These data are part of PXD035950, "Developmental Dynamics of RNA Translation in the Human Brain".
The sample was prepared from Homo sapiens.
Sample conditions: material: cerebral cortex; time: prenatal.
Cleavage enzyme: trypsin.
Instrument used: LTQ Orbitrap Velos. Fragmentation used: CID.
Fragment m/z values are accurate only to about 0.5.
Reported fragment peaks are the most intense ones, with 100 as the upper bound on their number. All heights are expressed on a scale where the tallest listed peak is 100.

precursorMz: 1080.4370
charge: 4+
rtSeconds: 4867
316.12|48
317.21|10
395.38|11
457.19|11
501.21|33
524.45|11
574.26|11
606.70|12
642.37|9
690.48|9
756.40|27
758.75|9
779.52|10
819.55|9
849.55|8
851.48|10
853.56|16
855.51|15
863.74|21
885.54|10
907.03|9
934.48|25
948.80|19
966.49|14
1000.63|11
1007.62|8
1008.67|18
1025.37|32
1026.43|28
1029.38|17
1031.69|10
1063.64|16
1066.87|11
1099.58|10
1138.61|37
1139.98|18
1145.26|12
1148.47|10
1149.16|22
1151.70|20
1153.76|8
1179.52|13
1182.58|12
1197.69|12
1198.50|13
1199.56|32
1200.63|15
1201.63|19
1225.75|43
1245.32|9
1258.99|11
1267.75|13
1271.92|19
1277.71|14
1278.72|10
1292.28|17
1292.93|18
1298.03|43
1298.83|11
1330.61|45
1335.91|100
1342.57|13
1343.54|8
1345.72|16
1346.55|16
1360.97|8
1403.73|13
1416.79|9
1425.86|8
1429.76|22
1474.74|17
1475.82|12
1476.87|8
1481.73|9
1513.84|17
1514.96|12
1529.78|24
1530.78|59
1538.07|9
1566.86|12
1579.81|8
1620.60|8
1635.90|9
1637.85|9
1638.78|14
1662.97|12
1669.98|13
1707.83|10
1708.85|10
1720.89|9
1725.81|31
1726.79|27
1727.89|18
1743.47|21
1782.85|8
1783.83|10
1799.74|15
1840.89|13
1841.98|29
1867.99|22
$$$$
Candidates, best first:
- NEEGAPQEGILEDM[+15.9949]PVDPDNEAYEM[+15.9949]PSEEGYQDYEPEA (probable, 90%)
Calculated monoisotopic mass: 4317.7162 Da
Precursor error: +0.6 ppm
Cleavages seen: 12 of 37
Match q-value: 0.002
Neutral mass: 4317.719 Da
Order not fixed by the main ion series: N1-A5, P6-E8, G9-I10, D13-M14, P15-V16, P18-E21, A22-M25, P26-Y31, Q32-E35, P36-A38
Peaks accounted for: {"316.12": "y3", "501.21": "b5", "851.48": "y7", "855.51": "b8", "1025.37": "b10", "1138.61": "b11", "1148.47": "b21(2+)", "1182.58": "y10-18 or y20-18(2+)", "1267.75": "b12", "1403.73": "b25(2+)", "1529.78": "b14", "1707.83": "b16-18", "1708.85": "b16-18 iso1", "1725.81": "b16", "1726.79": "b16 iso1", "1840.89": "b17"}